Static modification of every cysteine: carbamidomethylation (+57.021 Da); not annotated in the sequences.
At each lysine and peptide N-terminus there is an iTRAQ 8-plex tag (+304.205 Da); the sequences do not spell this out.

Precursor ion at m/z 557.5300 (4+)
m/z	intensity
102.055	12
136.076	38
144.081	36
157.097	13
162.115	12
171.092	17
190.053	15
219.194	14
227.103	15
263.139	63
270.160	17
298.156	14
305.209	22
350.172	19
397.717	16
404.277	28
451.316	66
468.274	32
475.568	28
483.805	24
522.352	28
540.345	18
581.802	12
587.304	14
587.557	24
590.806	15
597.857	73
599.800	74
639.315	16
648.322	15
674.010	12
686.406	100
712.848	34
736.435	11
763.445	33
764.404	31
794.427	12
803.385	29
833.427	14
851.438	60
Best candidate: VLDNDADGTIDPHTGLNR, speculative
Fragment assignments: 794.43 [y7]; 397.72 [y7^2]; 590.81 [y11^2]; 648.32 [y12^2 +D]; 404.28 [b1 +V]; 581.80 [y11-18^2]; 639.32 [y12-18^2]

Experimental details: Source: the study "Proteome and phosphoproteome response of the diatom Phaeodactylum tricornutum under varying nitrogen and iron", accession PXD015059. Species: Phaeodactylum tricornutum. Recorded for this sample: material: cells. Digestion was done with trypsin. The measurements were made on LTQ Orbitrap Velos.